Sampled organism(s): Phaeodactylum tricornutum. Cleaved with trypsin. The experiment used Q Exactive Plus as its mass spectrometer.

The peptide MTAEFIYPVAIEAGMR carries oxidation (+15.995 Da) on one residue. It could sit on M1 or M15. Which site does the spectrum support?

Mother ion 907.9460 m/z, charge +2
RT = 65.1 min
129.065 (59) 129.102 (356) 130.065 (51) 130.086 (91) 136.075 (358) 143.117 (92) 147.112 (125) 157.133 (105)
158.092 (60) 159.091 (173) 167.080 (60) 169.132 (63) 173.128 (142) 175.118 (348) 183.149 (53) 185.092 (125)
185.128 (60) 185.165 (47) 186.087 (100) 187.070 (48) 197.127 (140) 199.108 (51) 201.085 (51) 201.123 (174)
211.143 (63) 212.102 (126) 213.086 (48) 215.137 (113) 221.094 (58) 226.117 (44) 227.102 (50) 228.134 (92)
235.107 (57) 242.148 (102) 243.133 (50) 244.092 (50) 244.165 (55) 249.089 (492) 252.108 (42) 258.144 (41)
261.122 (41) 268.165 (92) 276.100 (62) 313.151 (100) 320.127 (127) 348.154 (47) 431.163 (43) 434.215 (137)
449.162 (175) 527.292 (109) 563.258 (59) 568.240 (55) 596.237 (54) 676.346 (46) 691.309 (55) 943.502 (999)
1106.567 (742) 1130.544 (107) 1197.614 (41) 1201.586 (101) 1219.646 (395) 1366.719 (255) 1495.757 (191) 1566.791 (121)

The site that agrees with b2 at 249.089, y9 at 943.502 and y10 at 1106.567 is M1 and not M15. The location is M1: M[Oxidation]TAEFIYPVAIEAGMR.

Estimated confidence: 99%
Matched peaks: [(175.118, "y1 +R"), (434.215, "y4 +AGM"), (563.258, "y5 +E"), (676.346, "y6 +I"), (943.502, "y9 +PVA"), (1106.567, "y10 +Y"), (1219.646, "y11 +I"), (1366.719, "y12 +F"), (1495.757, "y13 +E"), (1566.791, "y14 +A"), (249.089, "b2 +M[Oxidation]T"), (320.127, "b3 +A"), (596.237, "b5 +EF"), (158.092, "y1-NH3"), (185.092, "b2-CH4SO"), (431.163, "b4-H2O"), (691.309, "b6-H2O"), (221.094, "a2"), (568.240, "a5"), (129.065, "internal AG"), (157.133, "internal AI-CO"), (169.132, "internal PV-CO"), (185.128, "internal AI"), (197.127, "internal PV"), (201.085, "internal AE"), (215.137, "internal IE-CO"), (243.133, "internal IE"), (261.122, "internal YP"), (268.165, "internal PVA"), (348.154, "internal AEF"), (136.075, "imm. Y")]